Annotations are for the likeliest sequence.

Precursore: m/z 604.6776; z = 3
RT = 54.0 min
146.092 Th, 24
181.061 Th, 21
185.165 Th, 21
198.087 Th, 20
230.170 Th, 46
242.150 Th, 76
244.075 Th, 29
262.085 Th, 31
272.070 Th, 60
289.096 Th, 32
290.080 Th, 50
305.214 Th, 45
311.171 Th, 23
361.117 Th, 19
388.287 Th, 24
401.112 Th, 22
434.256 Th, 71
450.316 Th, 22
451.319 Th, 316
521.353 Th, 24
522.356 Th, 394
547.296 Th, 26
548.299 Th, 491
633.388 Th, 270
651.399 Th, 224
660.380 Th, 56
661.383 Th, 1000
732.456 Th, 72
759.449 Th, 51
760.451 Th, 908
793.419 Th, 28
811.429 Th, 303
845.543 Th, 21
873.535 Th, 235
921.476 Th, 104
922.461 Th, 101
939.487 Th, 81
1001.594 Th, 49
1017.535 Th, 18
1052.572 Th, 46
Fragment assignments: internal IQ at 242.150 | internal C[Carbamidomethyl]E-CO at 262.085 | internal C[Carbamidomethyl]E-H2O at 272.070 | internal QC[Carbamidomethyl] at 289.096 | internal C[Carbamidomethyl]E at 290.080 | whole tag at 305.214 | internal C[Carbamidomethyl]EA at 361.117 | b1+ at 434.256 | y1+ at 451.319 | y2+ at 522.356 | b2+ at 548.299 | a3+ at 633.388 | y3+ at 651.399 | b3+ at 661.383 | a4+ at 732.456 | b4+ at 760.451 | y4-H2O+ at 793.419 | y4+ at 811.429 | a5+ at 845.543 | b5+ at 873.535 | y5-H2O+ at 921.476 | y5-NH3+ at 922.461 | y5+ at 939.487 | b6+ at 1001.594 | y6+ at 1052.572
Hits: {"[TMTpro]-ENIVIQC[Carbamidomethyl]EAK[TMTpro]": "almost certain"}
Precursor mass error: +0.1 ppm
Cleavages seen: 9 of 9
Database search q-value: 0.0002
Measured neutral mass: 1811.011 Da
Stretches of unproven order: none

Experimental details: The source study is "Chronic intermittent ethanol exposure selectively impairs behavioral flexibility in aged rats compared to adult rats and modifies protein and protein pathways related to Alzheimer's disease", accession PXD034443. Material from Rattus norvegicus was analysed. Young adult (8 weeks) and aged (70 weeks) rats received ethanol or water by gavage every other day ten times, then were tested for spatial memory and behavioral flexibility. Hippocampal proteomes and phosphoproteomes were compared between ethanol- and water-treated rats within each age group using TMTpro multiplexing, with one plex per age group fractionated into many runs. The sample: material: hippocampus; time: young adult (8 weeks old at start); tmt mix: ethanol gavage and water gavage rats; fraction: 22. Peptides were produced with trypsin as the protease. Data were collected on Q Exactive HF.